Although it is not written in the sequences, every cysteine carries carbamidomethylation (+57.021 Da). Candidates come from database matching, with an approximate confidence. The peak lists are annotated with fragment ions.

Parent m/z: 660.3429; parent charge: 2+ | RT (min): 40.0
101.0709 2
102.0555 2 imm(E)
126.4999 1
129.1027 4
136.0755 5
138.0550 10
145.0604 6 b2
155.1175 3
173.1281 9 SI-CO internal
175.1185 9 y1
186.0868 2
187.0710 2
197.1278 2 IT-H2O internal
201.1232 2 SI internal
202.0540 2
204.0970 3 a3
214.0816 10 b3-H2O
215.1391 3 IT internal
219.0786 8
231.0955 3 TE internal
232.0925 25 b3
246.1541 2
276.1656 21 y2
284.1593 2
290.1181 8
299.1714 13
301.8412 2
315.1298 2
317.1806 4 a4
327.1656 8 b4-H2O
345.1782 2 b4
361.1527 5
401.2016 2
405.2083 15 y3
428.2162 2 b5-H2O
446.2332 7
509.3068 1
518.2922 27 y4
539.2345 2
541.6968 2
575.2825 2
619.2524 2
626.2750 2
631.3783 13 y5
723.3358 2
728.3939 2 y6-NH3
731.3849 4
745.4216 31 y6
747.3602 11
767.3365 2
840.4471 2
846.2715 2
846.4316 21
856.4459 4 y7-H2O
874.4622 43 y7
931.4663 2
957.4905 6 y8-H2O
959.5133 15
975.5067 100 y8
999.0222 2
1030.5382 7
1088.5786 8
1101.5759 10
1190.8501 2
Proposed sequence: SGSITENIIETR (0.99)
PTMs: none; Formula: C54H94N16O22; Theoretical neutral mass: 1318.6729 Da; Mass error: -1.2 ppm; Cleavages seen: 10 of 11; Protein: MAM3 protein (SMACR_03450, A0A8S8ZVM4); Location: 676-687; Taxon: Sordaria macrospora; Order not shown by the fragments: S1-G2

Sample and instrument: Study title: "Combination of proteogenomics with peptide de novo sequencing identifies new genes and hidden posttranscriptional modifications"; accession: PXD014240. The sample comes from Sordaria macrospora. The sample: strain: R19027 (wild type); genotype: wild type; genome: PRJNA391581; material: mycelium; time: 7 days; medium: BMM liquid medium; method: trypsin digestion, pH 8. The proteins had been digested by trypsin.